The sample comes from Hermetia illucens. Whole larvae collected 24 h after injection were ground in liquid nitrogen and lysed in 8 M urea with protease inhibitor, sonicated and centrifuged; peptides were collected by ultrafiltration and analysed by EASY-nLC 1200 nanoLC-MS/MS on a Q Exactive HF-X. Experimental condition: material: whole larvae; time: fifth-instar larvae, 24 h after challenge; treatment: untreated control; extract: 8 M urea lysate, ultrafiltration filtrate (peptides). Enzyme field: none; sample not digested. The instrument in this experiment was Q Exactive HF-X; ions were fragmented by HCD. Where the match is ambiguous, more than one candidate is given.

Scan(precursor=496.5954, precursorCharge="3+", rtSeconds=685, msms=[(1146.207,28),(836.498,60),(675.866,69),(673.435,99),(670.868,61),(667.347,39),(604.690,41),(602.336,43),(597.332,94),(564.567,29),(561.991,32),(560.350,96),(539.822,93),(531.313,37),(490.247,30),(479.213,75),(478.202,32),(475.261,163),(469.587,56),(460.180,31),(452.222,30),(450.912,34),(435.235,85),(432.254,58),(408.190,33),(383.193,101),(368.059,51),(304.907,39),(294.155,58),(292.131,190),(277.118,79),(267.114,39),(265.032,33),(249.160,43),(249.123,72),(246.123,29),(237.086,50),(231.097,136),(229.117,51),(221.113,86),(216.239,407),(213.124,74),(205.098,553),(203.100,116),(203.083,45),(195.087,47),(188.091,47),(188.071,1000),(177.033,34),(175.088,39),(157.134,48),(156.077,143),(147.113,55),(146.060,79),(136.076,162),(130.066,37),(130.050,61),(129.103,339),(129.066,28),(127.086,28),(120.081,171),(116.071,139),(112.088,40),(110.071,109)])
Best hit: M[+15.9949]FDNKYLKRKE [99%]
Modifications: oxidation on M1
Chemical formula: C66H106N18O19S
Monoisotopic mass: 1486.7602 Da
Precursor error: +2.8 ppm
Bond coverage: 7 of 10
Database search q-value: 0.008
Protein: Uncharacterized protein (HERILL_LOCUS9926, A0A7R8UUD1)
Residues: 121-131
Species: Hermetia illucens
Precursor neutral mass: 1486.764 Da
Fragment assignments:
112.088 → R-NH3 immonium
120.081 → F immonium
130.050 → y1-H2O
130.066 → y2-NH3^2+
136.076 → Y immonium
267.114 → a2
432.254 → y3
460.180 → b4-CH4SO
475.261 → parent-CH4SO^3+
531.313 → y8-NH3^2+
539.822 → y8^2+
560.350 → y4
597.332 → y9^2+
670.868 → b10^2+
673.435 → y5
836.498 → y6